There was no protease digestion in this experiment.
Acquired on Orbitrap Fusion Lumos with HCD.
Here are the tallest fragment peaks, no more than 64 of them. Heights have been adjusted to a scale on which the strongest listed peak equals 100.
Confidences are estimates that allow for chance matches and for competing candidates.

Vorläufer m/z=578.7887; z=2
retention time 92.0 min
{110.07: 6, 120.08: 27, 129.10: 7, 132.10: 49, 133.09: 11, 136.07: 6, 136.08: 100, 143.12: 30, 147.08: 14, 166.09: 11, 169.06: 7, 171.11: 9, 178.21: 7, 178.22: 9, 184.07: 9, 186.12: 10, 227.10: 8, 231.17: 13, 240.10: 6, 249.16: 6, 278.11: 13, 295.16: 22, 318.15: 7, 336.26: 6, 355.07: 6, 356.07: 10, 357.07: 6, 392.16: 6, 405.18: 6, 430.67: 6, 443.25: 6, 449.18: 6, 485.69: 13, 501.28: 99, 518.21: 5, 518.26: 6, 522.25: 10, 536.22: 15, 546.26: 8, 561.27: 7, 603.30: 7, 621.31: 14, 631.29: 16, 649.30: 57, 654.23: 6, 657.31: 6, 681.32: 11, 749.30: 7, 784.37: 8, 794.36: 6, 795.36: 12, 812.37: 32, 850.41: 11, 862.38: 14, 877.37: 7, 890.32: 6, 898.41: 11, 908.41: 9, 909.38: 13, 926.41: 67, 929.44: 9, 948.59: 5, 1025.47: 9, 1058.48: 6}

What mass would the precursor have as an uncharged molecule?
The value is 1155.563 Da, the product of (m/z − 1.00728) and 2.

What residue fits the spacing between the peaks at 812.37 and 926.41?
Gap 114.04: asparagine (N), residue mass 114.04.

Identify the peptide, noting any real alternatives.
MPYGSLYNVL
Certainty: firm, 98%
Close rivals: -

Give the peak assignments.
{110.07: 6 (n/a), 120.08: 27 (n/a), 129.10: 7 (n/a), 132.10: 49 (y1), 133.09: 11 (n/a), 136.07: 6 (n/a), 136.08: 100 (Imm-Y), 143.12: 30 (n/a), 147.08: 14 (n/a), 166.09: 11 (n/a), 169.06: 7 (n/a), 171.11: 9 (n/a), 178.21: 7 (n/a), 178.22: 9 (n/a), 184.07: 9 (n/a), 186.12: 10 (n/a), 227.10: 8 (n/a), 231.17: 13 (y2), 240.10: 6 (n/a), 249.16: 6 (n/a), 278.11: 13 (internal-YN), 295.16: 22 (n/a), 318.15: 7 (internal-PYG), 336.26: 6 (n/a), 355.07: 6 (n/a), 356.07: 10 (n/a), 357.07: 6 (n/a), 392.16: 6 (b3), 405.18: 6 (internal-PYGS), 430.67: 6 (n/a), 443.25: 6 (n/a), 449.18: 6 (b4), 485.69: 13 (n/a), 501.28: 99 (n/a), 518.21: 5 (b5-H2O), 518.26: 6 (internal-PYGSL), 522.25: 10 (n/a), 536.22: 15 (b5), 546.26: 8 (n/a), 561.27: 7 (n/a), 603.30: 7 (n/a), 621.31: 14 (a6), 631.29: 16 (b6-H2O), 649.30: 57 (b6), 654.23: 6 (n/a), 657.31: 6 (n/a), 681.32: 11 (internal-PYGSLY), 749.30: 7 (n/a), 784.37: 8 (a7), 794.36: 6 (b7-H2O), 795.36: 12 (n/a), 812.37: 32 (b7), 850.41: 11 (n/a), 862.38: 14 (n/a), 877.37: 7 (n/a), 890.32: 6 (n/a), 898.41: 11 (a8), 908.41: 9 (b8-H2O), 909.38: 13 (b8-NH3), 926.41: 67 (b8), 929.44: 9 (n/a), 948.59: 5 (n/a), 1025.47: 9 (b9), 1058.48: 6 (n/a)}

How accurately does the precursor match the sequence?
The computed m/z is 578.7890; the error is therefore -0.5 ppm.